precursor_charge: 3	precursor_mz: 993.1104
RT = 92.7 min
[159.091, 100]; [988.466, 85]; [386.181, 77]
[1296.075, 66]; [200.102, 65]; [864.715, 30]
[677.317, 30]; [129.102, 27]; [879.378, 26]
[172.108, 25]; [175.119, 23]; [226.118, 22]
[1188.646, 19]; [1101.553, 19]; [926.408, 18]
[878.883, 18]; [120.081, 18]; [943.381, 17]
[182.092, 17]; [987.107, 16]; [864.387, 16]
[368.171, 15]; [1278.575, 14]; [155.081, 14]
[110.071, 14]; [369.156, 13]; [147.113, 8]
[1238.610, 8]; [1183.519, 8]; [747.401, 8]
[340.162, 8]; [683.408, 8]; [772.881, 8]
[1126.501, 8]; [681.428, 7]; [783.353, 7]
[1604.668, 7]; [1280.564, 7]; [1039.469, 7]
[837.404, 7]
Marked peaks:
175.119  y1
677.317  y6
988.466  y9
1101.553  y10
1238.610  y11
1039.469  y19^2
1126.501  y21^2
1183.519  y22^2
1296.075  y24^2
864.387  y24^3
926.408  y25^3
200.102  b2
386.181  b3
182.092  b2-H2O
368.171  b3-H2O
369.156  b3-NH3
172.108  a2
987.107  precursor-NH3^3
226.118  internal PQ
340.162  internal PQN
110.071  imm. H
120.081  imm. F
159.091  imm. W
864.715  y24^3+i
Peptide candidates: {"QAWPQNSSSC[Carbamidomethyl]GTEGTFHLPVDTGTENR selected as M+1": "90%"}
Formula: C124H186N38O46S; Monoisotopic mass: 2975.3104 Da; Explained intensity: 78%; Bond coverage: 10 of 26; Protein match: Protein FAM168A (FAM168A, Q92567); Protein positions: 66-92; Protein's organism: Homo sapiens; Precursor neutral mass: 2976.309 Da (M+1 peak); Stretches of unproven order: Q1-A2, P4-Q5, S9-F16, P19-D21, T22-N26

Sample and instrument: The sample comes from Homo sapiens. Recorded for this sample: method: strong cation exchange fractionation; extract: strong cation exchange peptide fraction; fraction: SCX fraction 4. The protease used was trypsin. Peptide fragmentation: HCD.